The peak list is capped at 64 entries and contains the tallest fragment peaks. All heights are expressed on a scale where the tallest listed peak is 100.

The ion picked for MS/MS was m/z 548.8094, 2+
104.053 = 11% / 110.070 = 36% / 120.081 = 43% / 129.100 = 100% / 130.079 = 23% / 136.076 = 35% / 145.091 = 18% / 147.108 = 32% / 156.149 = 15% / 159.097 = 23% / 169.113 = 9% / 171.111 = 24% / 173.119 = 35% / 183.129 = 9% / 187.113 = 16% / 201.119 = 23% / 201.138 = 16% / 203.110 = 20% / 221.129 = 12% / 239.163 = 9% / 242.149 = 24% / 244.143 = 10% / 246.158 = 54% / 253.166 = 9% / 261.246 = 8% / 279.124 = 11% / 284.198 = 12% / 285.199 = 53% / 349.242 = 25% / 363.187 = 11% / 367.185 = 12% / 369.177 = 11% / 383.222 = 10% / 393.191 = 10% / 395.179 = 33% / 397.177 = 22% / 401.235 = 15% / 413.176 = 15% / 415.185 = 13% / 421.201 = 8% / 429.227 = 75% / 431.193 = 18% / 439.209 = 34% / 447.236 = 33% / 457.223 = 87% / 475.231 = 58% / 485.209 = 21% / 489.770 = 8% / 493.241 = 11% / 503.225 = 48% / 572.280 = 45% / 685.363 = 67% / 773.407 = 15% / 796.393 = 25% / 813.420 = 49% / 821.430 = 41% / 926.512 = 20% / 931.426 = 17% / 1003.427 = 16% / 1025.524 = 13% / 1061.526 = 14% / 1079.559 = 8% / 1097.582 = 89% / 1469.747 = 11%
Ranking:
1. GLLQLNPDAR, probability 0.99
Chemical formula: C47H81N15O15 | Calculated monoisotopic mass: 1095.6037 Da | Error: +0.5 ppm | Share of listed intensity explained: 17% | Order not shown by the fragments: G1-L2, N6-D8, A9-R10
Peak assignments: 685.363 is y6, 246.158 is y2, 813.420 is y7, 572.280 is y5, 796.393 is y7-NH3, 171.111 is b2, 926.512 is y8, 284.198 is b3

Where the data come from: Peptides were generated by digestion with trypsin.